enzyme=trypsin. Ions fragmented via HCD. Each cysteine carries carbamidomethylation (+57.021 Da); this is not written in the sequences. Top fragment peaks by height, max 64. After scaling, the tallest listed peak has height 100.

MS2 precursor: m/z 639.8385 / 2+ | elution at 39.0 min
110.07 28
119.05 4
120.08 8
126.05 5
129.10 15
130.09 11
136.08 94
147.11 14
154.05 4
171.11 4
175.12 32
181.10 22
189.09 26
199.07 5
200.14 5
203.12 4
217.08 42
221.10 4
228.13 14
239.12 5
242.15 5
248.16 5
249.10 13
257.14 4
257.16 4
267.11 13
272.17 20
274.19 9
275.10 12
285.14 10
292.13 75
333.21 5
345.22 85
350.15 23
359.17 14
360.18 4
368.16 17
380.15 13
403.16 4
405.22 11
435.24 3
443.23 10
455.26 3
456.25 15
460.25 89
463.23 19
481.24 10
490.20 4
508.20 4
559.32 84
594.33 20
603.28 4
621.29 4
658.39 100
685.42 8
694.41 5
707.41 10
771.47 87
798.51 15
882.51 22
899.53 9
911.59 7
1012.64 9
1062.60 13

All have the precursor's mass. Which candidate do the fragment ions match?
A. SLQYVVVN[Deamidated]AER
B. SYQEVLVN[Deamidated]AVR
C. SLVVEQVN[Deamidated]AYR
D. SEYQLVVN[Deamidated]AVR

D fits best. Matches among the b and y ions: 1 for A, 7 for B, 1 for C and 13 for D.

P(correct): 0.99
Fragment matches: 175.12 [y1 +R], 274.19 [y2 +V], 345.22 [y3 +A], 460.25 [y4 +N[Deamidated]], 559.32 [y5 +V], 658.39 [y6 +V], 771.47 [y7 +L], 899.53 [y8 +Q], 1062.60 [y9 +Y], 217.08 [b2 +SE], 380.15 [b3 +Y], 508.20 [b4 +Q], 621.29 [b5 +L], 257.16 [y2-NH3], 443.23 [y4-NH3], 882.51 [y8-NH3], 199.07 [b2-H2O], 490.20 [b4-H2O], 603.28 [b5-H2O], 189.09 [a2], 171.11 [int(AV)], 242.15 [int(QL)], 292.13 [int(YQ)], 405.22 [int(YQL)], 136.08 [Y immonium]